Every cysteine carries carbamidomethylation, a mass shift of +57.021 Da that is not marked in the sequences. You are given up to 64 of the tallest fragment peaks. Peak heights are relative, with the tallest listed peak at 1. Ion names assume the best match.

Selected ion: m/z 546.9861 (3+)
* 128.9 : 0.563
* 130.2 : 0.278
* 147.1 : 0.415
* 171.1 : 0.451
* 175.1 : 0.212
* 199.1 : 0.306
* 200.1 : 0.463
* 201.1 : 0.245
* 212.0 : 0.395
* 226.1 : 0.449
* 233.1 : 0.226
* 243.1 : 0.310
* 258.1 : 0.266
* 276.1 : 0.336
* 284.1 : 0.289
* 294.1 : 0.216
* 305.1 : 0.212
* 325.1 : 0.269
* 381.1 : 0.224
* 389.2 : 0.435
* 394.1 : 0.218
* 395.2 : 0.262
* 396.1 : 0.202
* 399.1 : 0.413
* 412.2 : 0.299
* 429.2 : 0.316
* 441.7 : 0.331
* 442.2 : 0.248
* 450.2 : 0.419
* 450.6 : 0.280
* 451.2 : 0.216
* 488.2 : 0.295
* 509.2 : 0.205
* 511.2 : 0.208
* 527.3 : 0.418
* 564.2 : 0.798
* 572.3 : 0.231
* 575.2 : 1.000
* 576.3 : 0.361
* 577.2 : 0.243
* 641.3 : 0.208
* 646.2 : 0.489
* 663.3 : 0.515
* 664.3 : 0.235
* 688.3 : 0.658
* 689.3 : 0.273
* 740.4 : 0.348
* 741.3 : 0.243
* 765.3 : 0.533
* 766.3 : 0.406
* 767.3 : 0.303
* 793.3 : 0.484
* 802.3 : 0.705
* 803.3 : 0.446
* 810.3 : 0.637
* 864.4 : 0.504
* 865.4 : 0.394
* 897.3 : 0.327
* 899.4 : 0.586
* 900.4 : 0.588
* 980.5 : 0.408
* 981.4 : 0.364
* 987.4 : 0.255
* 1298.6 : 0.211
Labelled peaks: 147.1 (y1), 276.1 (y2), 389.2 (y3), 488.2 (y4), 575.2 (y5), 688.3 (y6), 802.3 (y7), 899.4 (y8), 450.2 (y8^2+), 740.4 (b7), 258.1 (y2-18), 325.1 (b3-17), 689.3 (y6 13C), 803.3 (y7 13C)
Best hit: VNKPTLSPNLSVLEK
Confidence in the match: 0.99
Formula: C73H127N19O23
Monoisotopic mass: 1637.9352 Da
Matched intensity: 27%
Cleavages seen: 8 of 14
Order not fixed by the main ion series: V1-S7

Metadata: The sample was taken from Trichodesmium erythraeum IMS101. The sample: strain: IMS101. The enzyme used for digestion was trypsin. The mass spectrometer was Orbitrap Fusion. Fragments were measured at unit resolution, so match them within 0.5 m/z.